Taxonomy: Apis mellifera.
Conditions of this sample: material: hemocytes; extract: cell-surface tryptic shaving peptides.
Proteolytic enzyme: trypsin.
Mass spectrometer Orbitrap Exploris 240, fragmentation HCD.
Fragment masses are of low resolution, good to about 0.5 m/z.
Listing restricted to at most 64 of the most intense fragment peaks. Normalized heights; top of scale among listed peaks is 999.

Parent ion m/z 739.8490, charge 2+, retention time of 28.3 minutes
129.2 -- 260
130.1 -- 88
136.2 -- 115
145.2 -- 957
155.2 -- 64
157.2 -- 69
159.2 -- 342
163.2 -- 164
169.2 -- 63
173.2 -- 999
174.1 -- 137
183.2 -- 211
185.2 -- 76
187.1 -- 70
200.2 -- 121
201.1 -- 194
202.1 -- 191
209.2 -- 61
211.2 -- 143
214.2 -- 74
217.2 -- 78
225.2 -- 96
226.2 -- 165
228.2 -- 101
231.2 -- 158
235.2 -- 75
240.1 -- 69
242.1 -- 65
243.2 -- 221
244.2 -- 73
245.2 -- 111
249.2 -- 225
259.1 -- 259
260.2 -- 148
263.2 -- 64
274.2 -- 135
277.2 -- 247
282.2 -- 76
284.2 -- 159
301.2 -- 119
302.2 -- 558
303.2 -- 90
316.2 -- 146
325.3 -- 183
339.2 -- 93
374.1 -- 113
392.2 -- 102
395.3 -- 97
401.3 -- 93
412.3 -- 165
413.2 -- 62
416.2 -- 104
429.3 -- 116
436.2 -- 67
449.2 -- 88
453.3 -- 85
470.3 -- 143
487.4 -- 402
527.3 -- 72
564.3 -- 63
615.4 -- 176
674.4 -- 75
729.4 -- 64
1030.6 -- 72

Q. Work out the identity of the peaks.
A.
  163.2 y2 +SG
  277.2 y3 +N
  487.4 y5 +PI
  615.4 y6 +K
  729.4 y7 +N
  1030.6 y9 +DW
  173.2 b2 +TA
  302.2 b3 +E
  449.2 b4 +F
  564.3 b5 +D
  259.1 y3-H2O
  470.3 y5-NH3
  155.2 b2-H2O
  284.2 b3-H2O
  145.2 a2
  274.2 a3
  159.2 immonium W

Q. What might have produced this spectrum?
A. TAEFDWNKPINSG
Chance of being right: 0.99

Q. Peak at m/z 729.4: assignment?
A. mz=729.4; ion=y7; description=the last 7 residues (NKPINSG), charge 1+

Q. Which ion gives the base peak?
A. What appears at m/z 173.2 is b2, namely the first 2 residues (TA), charge 1+.

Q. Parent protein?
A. Hexamerin 70c (Hex70c, A0A8U1C2Y4), residues 284 to 296.